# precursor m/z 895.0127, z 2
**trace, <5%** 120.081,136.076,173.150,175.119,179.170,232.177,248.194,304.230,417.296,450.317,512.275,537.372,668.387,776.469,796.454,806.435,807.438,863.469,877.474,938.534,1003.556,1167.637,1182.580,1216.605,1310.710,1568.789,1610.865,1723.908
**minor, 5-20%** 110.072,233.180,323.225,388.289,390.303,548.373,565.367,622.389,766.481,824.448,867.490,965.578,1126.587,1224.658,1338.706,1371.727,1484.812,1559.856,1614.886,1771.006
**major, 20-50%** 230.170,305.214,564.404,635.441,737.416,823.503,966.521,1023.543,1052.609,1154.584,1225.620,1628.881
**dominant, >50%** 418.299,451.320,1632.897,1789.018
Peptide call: (+304.21)-LFGDSAAGMAIK(+304.21), secure
Modifications: a TMTpro tag on the N-terminus and a TMTpro tag on K12
Formula: C68[13C]14H135N15[15N]4O22S
Theoretical neutral mass: 1788.0101 Da
Explained intensity: 70%
Backbone bonds with an ion: 10 of 11
Protein's organism: Python bivittatus
Residues the ladder does not order: none
Fragment ions: 451.32: y1+, 564.40: y2+, 635.44: y3+, 766.48: y4+, 823.50: y5+, 965.58: y7+, 1052.61: y8+, 1167.64: y9+, 1224.66: y10+, 1371.73: y11+, 418.30: b1+, 565.37: b2+, 622.39: b3+, 737.42: b4+, 824.45: b5+, 966.52: b7+, 1023.54: b8+, 1154.58: b9+, 1225.62: b10+, 1338.71: b11+, 806.44: b5-H2O+, 877.47: b6-H2O+, 390.30: a1+, 537.37: a2+, 796.45: a5+, 1126.59: a9+, 1310.71: a11+, 1789.02: p+, 120.08: immonium F, 305.21: tag ion

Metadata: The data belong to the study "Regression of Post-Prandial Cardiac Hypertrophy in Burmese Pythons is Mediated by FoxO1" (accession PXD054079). The sample was taken from Python bivittatus. Sample conditions: material: heart ventricle tissue; mixed: pooled feeding timepoints (TMT multiplex). Proteins were proteolysed with trypsin. The mass spectrometer was Q Exactive HF-X. Note that fragments of known charge are reported as if singly charged.